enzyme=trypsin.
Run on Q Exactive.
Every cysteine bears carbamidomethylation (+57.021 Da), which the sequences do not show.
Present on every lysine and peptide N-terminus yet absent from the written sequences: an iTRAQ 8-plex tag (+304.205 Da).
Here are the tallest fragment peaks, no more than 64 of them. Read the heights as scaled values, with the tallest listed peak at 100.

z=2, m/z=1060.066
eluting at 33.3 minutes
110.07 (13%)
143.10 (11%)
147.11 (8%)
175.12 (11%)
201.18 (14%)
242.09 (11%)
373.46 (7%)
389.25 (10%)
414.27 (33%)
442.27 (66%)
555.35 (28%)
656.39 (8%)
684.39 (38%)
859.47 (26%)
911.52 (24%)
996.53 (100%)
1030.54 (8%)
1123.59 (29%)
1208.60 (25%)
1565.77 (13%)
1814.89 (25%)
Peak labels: imm(H) = 110.07, y1 = 175.12, y3 = 389.25, a1 = 414.27, b1 = 442.27, b2 = 555.35, a3 = 656.39, b3 = 684.39, y7 = 859.47, b5 = 911.52, y8 = 996.53, b7 = 1123.59, y10 = 1208.60, b13-NH3 = 1814.89
Sequences that fit:
* HLEINPDHPIMETLR (prob. 0.99)
Modified residues: only the fixed ones
Molecular formula: C86[13C]7H151N26[15N]O27S
Calculated mass: 2118.1199 Da
Matched intensity: 86%
Bonds covered: 8 of 14
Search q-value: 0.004
Neutral mass: 2118.117 Da
Order taken from the database: I4-N5, P6-D7, P9-E12, T13-L14